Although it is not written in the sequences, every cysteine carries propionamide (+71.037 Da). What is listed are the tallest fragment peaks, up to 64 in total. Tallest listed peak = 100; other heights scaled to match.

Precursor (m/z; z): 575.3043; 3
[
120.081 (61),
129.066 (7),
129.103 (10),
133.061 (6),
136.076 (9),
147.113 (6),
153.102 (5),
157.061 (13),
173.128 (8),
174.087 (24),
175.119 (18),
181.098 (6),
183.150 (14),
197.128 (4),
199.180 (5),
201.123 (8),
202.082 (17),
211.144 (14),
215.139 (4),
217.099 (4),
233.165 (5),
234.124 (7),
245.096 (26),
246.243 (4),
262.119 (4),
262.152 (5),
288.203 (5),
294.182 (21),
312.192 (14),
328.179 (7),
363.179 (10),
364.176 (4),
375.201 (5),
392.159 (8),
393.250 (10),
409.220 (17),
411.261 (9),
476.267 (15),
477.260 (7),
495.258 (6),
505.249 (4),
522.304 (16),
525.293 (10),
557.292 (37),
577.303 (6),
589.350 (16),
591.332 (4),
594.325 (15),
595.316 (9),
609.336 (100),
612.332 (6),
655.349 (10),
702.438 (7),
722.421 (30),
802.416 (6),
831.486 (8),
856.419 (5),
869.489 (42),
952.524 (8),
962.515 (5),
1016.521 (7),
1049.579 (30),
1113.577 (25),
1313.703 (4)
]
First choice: NFLSQATMEIIIGMR
Confidence in the match: very high, 99%
Molecular formula: C75H126N20O22S2; Theoretical neutral mass: 1722.8797 Da; Error: +6.6 ppm; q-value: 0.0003; Source protein: 3'-5' RNA helicase YTHDC2 (YTHDC2, Q9H6S0); Location: 923-937; Precursor neutral mass: 1722.891 Da; Order taken from the database: N1-F2, S4-T7, G13-M14
Peak assignments: 120.081 imm(F), 175.119 y1, 234.124 a2, 245.096 b2-17, 262.119 b2, 363.179 y3, 375.201 b3, 476.267 y4, 589.350 y5, 702.438 y6, 831.486 y7, 962.515 y8

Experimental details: This one is from Homo sapiens. Proteins were proteolysed with trypsin. Acquisition details: instrument Q Exactive HF, fragmentation HCD.